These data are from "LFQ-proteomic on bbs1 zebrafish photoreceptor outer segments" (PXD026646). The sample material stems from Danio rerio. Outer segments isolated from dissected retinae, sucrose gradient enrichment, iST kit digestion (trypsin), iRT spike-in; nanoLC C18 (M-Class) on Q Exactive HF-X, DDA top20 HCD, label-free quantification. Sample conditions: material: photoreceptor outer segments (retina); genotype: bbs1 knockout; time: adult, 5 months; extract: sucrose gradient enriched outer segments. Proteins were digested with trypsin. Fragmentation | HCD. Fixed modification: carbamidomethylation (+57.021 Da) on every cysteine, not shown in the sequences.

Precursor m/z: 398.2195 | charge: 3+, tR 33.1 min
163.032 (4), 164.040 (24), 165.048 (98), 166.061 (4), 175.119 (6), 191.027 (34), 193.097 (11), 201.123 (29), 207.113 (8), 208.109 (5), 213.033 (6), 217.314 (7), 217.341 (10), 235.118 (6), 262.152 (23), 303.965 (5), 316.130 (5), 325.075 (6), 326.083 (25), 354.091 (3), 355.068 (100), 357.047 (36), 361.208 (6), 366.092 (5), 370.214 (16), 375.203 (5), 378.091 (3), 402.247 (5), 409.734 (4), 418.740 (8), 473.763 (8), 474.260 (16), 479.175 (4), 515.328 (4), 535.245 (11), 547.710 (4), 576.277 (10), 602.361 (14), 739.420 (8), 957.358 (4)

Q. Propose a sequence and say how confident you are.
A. DLQPHSIVQR
Est. probability: 99%

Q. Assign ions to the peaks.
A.
  175.119 y1
  201.123 a2
  361.208 y6-H2O++
  370.214 y6++
  402.247 y3
  409.734 y7-H2O++
  418.740 y7++
  473.763 y8-H2O++
  474.260 y8-NH3++
  515.328 y4
  602.361 y5
  739.420 y6

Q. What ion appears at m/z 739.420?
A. Peak at m/z 739.420, assigned y6: the last 6 residues (HSIVQR), charge 1+.

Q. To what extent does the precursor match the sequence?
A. The theoretical value, m/z 398.2193, yields a relative error of +0.5 ppm.

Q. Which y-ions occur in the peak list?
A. y1, y3, y4, y5, y6 and y7.